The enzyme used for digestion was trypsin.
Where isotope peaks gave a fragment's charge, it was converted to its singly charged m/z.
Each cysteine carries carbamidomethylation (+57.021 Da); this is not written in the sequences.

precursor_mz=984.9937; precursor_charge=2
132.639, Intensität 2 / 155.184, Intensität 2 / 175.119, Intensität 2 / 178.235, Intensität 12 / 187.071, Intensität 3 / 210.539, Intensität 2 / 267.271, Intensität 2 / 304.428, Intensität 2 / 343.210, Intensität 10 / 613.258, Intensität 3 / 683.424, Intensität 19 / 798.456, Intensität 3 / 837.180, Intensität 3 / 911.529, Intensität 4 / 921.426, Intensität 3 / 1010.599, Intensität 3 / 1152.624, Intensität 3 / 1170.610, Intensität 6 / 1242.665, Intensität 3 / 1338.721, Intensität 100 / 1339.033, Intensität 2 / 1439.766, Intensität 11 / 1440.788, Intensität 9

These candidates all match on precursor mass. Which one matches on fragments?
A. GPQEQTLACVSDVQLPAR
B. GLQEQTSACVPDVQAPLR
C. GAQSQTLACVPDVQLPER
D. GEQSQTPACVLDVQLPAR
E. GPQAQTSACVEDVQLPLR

D, GEQSQTPACVLDVQLPAR. b and y ions with a match: 4 for A, 3 for B, 1 for C, 9 for D and 1 for E.

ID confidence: 99%
What each peak is: {"175.12": "y1", "343.21": "y3", "683.42": "y6", "798.46": "y7", "911.53": "y8", "1010.60": "y9", "1338.72": "y12", "1439.77": "y13", "187.07": "b2", "1152.62": "y10-H2O", "613.26": "b6-H2O"}